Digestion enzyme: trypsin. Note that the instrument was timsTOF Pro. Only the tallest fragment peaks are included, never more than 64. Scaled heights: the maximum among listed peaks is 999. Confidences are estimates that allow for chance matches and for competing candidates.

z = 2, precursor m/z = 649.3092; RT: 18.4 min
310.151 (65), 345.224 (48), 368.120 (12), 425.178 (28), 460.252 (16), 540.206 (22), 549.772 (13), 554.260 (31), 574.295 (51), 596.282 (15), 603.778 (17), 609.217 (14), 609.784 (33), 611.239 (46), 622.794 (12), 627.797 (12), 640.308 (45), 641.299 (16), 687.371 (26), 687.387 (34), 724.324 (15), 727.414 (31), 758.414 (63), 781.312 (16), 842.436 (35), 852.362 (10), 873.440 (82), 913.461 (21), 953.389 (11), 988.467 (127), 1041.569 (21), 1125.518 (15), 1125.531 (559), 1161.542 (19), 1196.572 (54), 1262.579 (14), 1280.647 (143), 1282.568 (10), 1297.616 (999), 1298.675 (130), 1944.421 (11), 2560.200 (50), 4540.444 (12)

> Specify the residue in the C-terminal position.
R, arginine.

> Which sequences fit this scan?
TAHDDAINDAVR
Chance of being right: 0.99

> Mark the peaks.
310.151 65 b3
345.224 48 y3
368.120 12 internal HDD
425.178 28 b4
460.252 16 y4
540.206 22 b5
549.772 13 ?
554.260 31 y10-H2O(2+)
574.295 51 y5
596.282 15 ?
603.778 17 ?
609.217 14 ?
609.784 33 ?
611.239 46 b6
622.794 12 ?
627.797 12 ?
640.308 45 prec-H2O(2+)
641.299 16 ?
687.371 26 y6
687.387 34 ?
724.324 15 b7
727.414 31 ?
758.414 63 y7
781.312 16 ?
842.436 35 ?
852.362 10 ?
873.440 82 y8
913.461 21 ?
953.389 11 b9
988.467 127 y9
1041.569 21 ?
1125.518 15 ?
1125.531 559 y10
1161.542 19 ?
1196.572 54 y11
1262.579 14 ?
1280.647 143 ?
1282.568 10 ?
1297.616 999 prec
1298.675 130 ?
1944.421 11 ?
2560.200 50 ?
4540.444 12 ?

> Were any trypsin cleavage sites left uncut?
No missed cleavages.

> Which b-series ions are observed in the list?
b3, b4, b5, b6, b7 and b9.

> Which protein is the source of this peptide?
Heat shock protein 15 (CCNA_00693, A0A0H3C624), residues 2 to 13.